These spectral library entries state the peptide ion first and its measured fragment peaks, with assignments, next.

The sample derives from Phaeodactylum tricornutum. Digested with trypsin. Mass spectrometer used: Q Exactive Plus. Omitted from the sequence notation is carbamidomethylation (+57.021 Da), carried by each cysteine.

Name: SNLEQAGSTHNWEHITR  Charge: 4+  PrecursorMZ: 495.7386
143.1172 Th, 11
147.1120 Th, 16
155.0809 Th, 18
157.0601 Th, 42
159.0907 Th, 14 [W immonium]
167.0443 Th, 14
174.0862 Th, 11 [a2]
175.1181 Th, 46 [y1]
183.1119 Th, 18
185.0548 Th, 31 [b2-NH3]
187.1432 Th, 14 [internal IT-CO]
200.1385 Th, 19
202.0812 Th, 100 [b2]
212.1015 Th, 12
215.1379 Th, 35 [internal IT]
239.1131 Th, 12 [internal TH]
240.0964 Th, 29
243.1374 Th, 12
244.1650 Th, 15
263.6570 Th, 20 [y4²⁺]
270.1433 Th, 56
276.1654 Th, 32 [y2]
298.1378 Th, 11 [b3-NH3]
389.2489 Th, 45 [y3]
399.1862 Th, 16
470.2262 Th, 16 [y12³⁺]
478.2390 Th, 13 [y7²⁺]
506.9084 Th, 19
507.2397 Th, 34
526.3082 Th, 64 [y4]
546.7680 Th, 34 [y8²⁺]
597.2915 Th, 15 [y9²⁺]
640.8067 Th, 12 [y10²⁺]
655.3503 Th, 36 [y5]
669.3170 Th, 35 [y11²⁺]
704.8358 Th, 36 [y12²⁺]
760.3550 Th, 25 [y13-NH3²⁺]
841.4271 Th, 38 [y6]
955.4700 Th, 49 [y7]
1092.5277 Th, 12 [y8]
Assignment confidence: high, 99%